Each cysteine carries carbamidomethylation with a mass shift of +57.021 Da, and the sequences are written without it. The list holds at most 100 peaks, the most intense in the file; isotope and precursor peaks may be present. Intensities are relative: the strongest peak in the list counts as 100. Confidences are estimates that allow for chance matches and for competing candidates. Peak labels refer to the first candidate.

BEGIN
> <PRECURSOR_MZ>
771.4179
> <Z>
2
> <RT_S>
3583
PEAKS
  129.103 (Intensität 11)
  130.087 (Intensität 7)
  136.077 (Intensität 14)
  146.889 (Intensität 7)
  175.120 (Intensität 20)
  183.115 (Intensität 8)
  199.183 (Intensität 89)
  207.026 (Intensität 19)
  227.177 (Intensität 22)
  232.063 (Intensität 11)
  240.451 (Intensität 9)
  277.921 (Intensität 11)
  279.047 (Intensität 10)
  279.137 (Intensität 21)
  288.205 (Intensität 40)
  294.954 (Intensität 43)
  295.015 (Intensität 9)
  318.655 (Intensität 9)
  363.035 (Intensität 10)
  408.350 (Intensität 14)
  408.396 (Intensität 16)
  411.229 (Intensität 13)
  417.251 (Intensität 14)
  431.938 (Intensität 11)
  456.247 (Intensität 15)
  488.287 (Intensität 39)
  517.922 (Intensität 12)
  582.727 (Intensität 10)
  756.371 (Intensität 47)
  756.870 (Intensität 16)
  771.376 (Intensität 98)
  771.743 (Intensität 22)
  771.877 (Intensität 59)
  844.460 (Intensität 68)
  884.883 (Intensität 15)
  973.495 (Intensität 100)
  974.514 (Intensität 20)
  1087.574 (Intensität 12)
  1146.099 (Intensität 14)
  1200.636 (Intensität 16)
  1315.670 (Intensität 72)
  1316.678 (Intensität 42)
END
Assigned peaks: [(175.120, "y1"), (199.183, "a2"), (227.177, "b2"), (288.205, "y2"), (417.251, "y3"), (456.247, "b4"), (488.287, "y4"), (844.460, "y7"), (973.495, "y8"), (1200.636, "y10"), (1315.670, "y11"), (1316.678, "y11 M+1")]
Sequence: LIDNLEN(+0.98)QLAEIR - 0.65 or LIDNLENQ(+0.98)LAEIR - 0.35
The fragments leave the site open.

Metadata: The sample was sourced from Homo sapiens. Spectra were acquired by HCD fragmentation.